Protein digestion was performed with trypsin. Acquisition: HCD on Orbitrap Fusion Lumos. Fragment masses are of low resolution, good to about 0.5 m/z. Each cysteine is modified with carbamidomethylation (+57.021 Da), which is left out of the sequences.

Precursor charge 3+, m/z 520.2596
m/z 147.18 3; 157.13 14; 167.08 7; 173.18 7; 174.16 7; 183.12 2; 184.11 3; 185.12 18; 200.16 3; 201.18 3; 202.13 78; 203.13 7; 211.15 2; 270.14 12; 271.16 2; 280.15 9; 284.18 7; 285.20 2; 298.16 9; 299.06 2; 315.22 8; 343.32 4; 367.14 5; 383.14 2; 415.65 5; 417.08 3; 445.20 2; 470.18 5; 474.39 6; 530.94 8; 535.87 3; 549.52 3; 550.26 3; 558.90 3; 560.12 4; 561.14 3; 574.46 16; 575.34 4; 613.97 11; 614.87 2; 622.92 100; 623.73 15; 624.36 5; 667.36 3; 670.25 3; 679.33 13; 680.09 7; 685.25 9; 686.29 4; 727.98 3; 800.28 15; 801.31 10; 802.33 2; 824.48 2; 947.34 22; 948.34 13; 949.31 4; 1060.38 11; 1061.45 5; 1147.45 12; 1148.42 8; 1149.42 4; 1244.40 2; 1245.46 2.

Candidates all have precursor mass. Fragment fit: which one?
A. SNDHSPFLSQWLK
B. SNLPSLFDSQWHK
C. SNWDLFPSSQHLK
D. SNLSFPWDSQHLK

(B)

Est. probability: 99%
What each peak is: {"y1": 147.18, "y2": 284.18, "y3": 470.18, "y5": 685.25, "y6": 800.28, "y7": 947.34, "y7(2+)": 474.39, "y8": 1060.38, "y9": 1147.45, "y9(2+)": 574.46, "y10": 1244.40, "y10(2+)": 622.92, "y11(2+)": 679.33, "b2": 202.13, "b3": 315.22, "y10-H2O(2+)": 613.97, "y11-H2O(2+)": 670.25, "y5 iso1": 686.29, "y6 iso1": 801.31, "y7 iso1": 948.34, "y8 iso1": 1061.45, "y9 iso1": 1148.42, "y10 iso1": 1245.46}